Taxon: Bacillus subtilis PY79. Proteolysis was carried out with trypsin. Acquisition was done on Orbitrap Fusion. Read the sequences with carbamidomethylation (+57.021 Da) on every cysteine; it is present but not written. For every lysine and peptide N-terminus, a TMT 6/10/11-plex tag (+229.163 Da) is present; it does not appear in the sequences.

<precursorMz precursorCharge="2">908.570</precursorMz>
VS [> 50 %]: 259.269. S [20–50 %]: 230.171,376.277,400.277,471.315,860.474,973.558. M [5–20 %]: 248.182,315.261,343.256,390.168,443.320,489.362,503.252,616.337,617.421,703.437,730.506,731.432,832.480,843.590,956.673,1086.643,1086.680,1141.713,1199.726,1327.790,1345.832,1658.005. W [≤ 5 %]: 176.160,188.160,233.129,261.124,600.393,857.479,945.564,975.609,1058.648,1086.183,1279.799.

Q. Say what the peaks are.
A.
m/z 376.28: y1
m/z 489.36: y2
m/z 617.42: y3
m/z 730.51: y4
m/z 843.59: y5
m/z 956.67: y6
m/z 1345.83: y9
m/z 343.26: b1
m/z 400.28: b2
m/z 471.32: b3
m/z 731.43: b5
m/z 860.47: b6
m/z 973.56: b7
m/z 1086.64: b8
m/z 1199.73: b9
m/z 1327.79: b10
m/z 600.39: y3-NH3
m/z 315.26: a1
m/z 443.32: a3
m/z 703.44: a5
m/z 832.48: a6
m/z 945.56: a7
m/z 1058.65: a8
m/z 233.13: int. PY-CO
m/z 261.12: int. PY
m/z 390.17: int. PYE
m/z 503.25: int. PYEL
m/z 616.34: int. PYELL
m/z 230.17: tag ion

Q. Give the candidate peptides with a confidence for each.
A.
* LGAPYELLLQIK	99%

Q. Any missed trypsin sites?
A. No.

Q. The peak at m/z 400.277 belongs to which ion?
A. m/z 400.277 is assigned as b2, that is, the first 2 residues (LG), charge 1+.

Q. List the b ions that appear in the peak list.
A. b1, b2, b3, b5, b6, b7, b8, b9 and b10.

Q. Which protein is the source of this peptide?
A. Pyridoxal 5'-phosphate synthase subunit PdxS (pdxS, P37527), residues 189 to 200.